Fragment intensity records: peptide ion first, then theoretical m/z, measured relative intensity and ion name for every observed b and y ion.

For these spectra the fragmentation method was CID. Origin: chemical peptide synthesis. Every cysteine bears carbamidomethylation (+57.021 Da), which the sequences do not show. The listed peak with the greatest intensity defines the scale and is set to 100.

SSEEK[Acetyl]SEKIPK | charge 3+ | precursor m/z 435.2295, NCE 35
147.113=6 = y1
175.071=11 = b2
244.166=3 = y2
357.250=3 = y3
410.172=1 = b7++
474.219=1 = b8++
500.787=19 = y8++
530.761=1 = b9++
565.309=100 = y9++
579.288=1 = b10++
608.825=24 = y10++
614.387=9 = y5

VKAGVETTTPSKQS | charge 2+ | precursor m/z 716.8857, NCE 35
228.171=8 = b2
234.108=5 = y2
299.208=4 = b3
356.229=5 = b4
362.203=4 = y3
449.235=3 = y4
455.298=9 = b5
546.288=63 = y5
567.786=1 = y11++
584.340=14 = b6
600.335=16 = b12++
647.336=21 = y6
664.364=100 = b13++
667.352=20 = y13++
685.388=22 = b7
748.384=8 = y7
786.436=14 = b8
849.431=22 = y8
887.483=66 = b9
978.474=33 = y9
984.536=2 = b10
1071.568=11 = b11
1077.542=4 = y10
1134.564=20 = y11
1199.663=44 = b12
1205.601=55 = y12

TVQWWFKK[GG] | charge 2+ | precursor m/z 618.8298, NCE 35
201.123=14 = b2
261.156=35 = y1
329.182=29 = b3
361.703=2 = y4++
389.251=26 = y2
454.742=7 = y5++
488.756=8 = b7++
515.261=41 = b4
518.772=100 = y6++
536.319=67 = y3
568.306=19 = y7++
701.341=13 = b5
722.398=77 = y4
848.409=15 = b6
908.478=64 = y5
976.504=10 = b7
1036.536=35 = y6

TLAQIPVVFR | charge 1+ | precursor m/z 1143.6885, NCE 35
414.235=16 = b4
421.256=22 = y3
520.324=10 = y4
527.319=30 = b5
617.377=100 = y5
624.372=13 = b6
723.440=15 = b7
730.461=34 = y6
822.508=21 = b8
858.520=25 = y7
929.557=33 = y8
969.577=7 = b9
1042.641=19 = y9

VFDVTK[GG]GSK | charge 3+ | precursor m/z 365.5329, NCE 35
147.113=2 = y1
234.145=2 = y2
247.144=25 = b2
267.156=4 = y4++
291.166=16 = y3
317.680=8 = y5++
402.716=2 = b6++
424.727=100 = y7++
461.239=4 = b4
498.261=86 = y8++
533.304=8 = y4
562.287=1 = b5
634.352=18 = y5
733.420=2 = y6